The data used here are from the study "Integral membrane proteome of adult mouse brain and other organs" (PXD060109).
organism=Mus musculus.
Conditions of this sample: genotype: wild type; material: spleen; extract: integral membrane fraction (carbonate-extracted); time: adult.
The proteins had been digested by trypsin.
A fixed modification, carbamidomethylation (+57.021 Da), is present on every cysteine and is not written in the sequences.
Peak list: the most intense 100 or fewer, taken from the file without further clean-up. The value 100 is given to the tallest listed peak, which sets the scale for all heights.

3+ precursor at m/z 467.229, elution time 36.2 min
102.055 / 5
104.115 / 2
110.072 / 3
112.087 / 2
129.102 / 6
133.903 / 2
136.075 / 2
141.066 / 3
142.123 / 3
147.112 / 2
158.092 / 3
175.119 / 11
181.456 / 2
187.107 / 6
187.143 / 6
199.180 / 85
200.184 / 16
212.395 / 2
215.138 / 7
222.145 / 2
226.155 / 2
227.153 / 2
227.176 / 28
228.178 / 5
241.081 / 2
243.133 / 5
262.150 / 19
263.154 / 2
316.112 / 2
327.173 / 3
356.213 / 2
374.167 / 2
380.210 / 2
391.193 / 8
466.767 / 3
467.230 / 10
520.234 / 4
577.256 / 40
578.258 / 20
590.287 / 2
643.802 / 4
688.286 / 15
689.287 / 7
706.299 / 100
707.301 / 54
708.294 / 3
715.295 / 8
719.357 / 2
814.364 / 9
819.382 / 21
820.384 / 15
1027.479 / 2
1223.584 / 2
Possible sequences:
- ITGTNVVHNCER, 0.90
Elemental formula: C56H94N20O20S | Explained intensity: 12% | Bond coverage: 6 of 11 | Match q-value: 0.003 | Source protein: Calcium-activated chloride channel regulator 3A-1 (Clca3a1, Q9QX15) | Protein positions: 191-202 | Protein's organism: Mus musculus | Residues the ladder does not order: G3-T4, N5-V6, H8-E11
Identified fragments: y(1) (175.119) | y(5) (715.295) | y(6) (814.364) | y(8) (1027.479) | y(11)^2+ (643.802) | b(2) (215.138) | y(1)-NH3 (158.092) | a(2) (187.143) | prec^3+ (467.230) | Imm-E (102.055) | Imm-H (110.072) | Imm-R-NH3 (112.087)